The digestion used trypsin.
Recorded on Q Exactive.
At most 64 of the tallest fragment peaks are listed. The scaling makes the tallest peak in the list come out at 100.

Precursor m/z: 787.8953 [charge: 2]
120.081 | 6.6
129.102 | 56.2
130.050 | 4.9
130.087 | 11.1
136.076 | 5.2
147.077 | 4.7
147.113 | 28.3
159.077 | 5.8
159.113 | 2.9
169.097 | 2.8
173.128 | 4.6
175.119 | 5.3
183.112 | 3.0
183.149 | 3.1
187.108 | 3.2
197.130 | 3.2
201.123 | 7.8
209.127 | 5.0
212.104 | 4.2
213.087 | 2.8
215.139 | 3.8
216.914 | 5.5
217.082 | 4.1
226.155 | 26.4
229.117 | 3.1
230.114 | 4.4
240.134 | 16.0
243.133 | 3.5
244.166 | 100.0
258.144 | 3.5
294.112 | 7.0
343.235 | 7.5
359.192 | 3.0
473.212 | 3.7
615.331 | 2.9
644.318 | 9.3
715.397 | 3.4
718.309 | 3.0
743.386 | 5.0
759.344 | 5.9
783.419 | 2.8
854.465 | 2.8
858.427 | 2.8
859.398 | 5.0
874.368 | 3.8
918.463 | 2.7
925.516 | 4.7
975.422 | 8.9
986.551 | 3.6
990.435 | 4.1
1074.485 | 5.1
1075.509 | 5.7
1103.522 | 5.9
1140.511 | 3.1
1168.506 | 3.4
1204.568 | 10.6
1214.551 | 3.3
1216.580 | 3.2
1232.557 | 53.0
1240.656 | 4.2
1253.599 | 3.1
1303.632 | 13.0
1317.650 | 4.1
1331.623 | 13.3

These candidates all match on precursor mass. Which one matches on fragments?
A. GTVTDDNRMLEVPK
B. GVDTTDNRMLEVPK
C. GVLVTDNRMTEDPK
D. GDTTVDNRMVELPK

Answer A: GTVTDDNRMLEVPK.

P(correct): 0.99
Assignments: {"y1-H2O": 129.102, "y1-NH3": 130.087, "y1": 147.113, "b2": 159.077, "internal-TV-CO": 173.128, "internal-TV-H2O": 183.112, "internal-VP": 197.130, "internal-TV": 201.123, "internal-LE-CO": 215.139, "internal-TD": 217.082, "y2-H2O": 226.155, "internal-EV": 229.117, "b3-H2O": 240.134, "internal-LE": 243.133, "y2": 244.166, "b3": 258.144, "y3": 343.235, "b4": 359.192, "b8": 859.398, "y8": 986.551, "b9": 990.435, "b10": 1103.522, "a11": 1204.568, "b11-H2O": 1214.551, "b11": 1232.557, "a12": 1303.632, "y11": 1317.650, "b12": 1331.623}